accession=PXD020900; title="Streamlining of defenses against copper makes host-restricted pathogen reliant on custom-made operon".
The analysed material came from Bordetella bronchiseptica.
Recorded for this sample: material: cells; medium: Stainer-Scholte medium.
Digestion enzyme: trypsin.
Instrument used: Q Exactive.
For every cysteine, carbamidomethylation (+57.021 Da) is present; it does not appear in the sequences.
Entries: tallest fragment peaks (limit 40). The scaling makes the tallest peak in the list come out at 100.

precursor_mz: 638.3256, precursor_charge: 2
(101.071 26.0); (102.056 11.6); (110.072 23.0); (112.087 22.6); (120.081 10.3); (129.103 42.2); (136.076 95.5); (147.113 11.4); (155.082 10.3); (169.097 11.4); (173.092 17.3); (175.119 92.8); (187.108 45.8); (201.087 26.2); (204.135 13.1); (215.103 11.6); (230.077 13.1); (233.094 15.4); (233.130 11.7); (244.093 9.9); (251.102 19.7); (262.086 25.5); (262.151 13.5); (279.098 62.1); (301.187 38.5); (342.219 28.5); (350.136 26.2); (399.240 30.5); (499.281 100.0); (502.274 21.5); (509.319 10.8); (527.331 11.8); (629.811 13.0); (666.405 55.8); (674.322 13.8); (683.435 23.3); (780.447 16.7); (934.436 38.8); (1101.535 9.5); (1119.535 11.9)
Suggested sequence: YDAENPAALRR (0.99)
Modified residues: none
Calculated monoisotopic mass: 1274.6367 Da
Precursor error: -0.1 ppm
Intensity explained: 63%
Bond coverage: 5 of 10
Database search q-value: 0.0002
Precursor neutral mass: 1274.637 Da
Order not fixed by the main ion series: Y1-D2, P6-R10
Assigned peaks:
y1	175.119
y6	683.435
y6^2	342.219
y7^2	399.240
y9^2	499.281
b2	279.098
b3	350.136
b10	1101.535
y6-NH3	666.405
y7-NH3	780.447
a2	251.102
precursor-NH3^2	629.811
int. PA	169.097
int. AE-CO	173.092
int. AE	201.087
int. EN	244.093
int. PAALR	509.319
imm. E	102.056
imm. R-NH3	112.087
imm. Y	136.076